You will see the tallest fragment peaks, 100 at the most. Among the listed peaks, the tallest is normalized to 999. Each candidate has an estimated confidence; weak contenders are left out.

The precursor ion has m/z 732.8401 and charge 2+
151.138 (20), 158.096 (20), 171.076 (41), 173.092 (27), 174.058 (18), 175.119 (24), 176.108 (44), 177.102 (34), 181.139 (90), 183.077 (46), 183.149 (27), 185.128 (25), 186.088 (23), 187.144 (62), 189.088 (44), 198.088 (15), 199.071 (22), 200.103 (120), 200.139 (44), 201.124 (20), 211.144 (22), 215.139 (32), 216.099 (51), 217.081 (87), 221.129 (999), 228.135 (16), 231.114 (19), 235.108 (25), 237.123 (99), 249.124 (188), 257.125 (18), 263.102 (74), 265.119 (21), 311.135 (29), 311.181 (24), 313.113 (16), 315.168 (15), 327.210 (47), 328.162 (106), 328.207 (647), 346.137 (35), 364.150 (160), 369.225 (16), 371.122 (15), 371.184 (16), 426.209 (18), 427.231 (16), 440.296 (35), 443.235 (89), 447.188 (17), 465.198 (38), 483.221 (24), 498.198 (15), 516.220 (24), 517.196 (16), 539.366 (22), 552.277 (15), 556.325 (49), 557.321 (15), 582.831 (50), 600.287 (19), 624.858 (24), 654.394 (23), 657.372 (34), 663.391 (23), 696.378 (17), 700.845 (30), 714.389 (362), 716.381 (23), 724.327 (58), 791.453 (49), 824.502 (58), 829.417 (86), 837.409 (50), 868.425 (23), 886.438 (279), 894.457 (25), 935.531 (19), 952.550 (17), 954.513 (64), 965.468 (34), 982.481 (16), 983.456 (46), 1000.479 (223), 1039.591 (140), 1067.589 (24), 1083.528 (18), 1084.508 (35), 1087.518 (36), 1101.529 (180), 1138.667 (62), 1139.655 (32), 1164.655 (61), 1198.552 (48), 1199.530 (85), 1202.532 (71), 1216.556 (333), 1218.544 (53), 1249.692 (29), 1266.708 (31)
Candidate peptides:
1) TFDTNGDGTIDFR[Label:13C(6)] 0.99
Modified residues: a heavy SILAC label on R13
Molecular formula: C56[13C]6H91N17O24
Theoretical neutral mass: 1463.6624 Da
Precursor mass error: +2.2 ppm
Matched intensity: 68%
Backbone bonds with an ion: 11 of 12
Source protein: Hippocalcin-like protein 1 (HPCAL1, P37235)
Neutral mass: 1463.666 Da
Identified fragments:
181.139 y1
187.144 internal TI-CO
189.088 internal DT-CO
198.088 internal TN-H2O
199.071 internal DT-H2O
215.139 internal TI
216.099 internal TN
217.081 internal DT
221.129 a2
231.114 b2-H2O
235.108 internal FD-CO
249.124 b2
263.102 internal FD
311.181 y2-NH3
328.207 y2
346.137 b3-H2O
364.150 b3
426.209 y3-NH3
443.235 y3
447.188 b4-H2O
465.198 b4
556.325 y4
657.372 y5
696.378 y6-H2O
714.389 y6
724.327 prec-NH3++
829.417 y7
868.425 y8-H2O
886.438 y8
983.456 y9-NH3
1000.479 y9
1083.528 y10-H2O
1084.508 y10-NH3
1101.529 y10
1198.552 y11-H2O
1199.530 y11-NH3
1216.556 y11

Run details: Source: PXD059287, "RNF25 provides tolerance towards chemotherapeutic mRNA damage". The biological material was derived from Homo sapiens. Conditions of this sample: strain: HAP1; material: cells; dose: 5 µM; time: 4 hours; extract: diGly (ubiquitin remnant) peptide enrichment. The proteins had been digested by trypsin. Which instrument and fragmentation? Q Exactive Plus and HCD.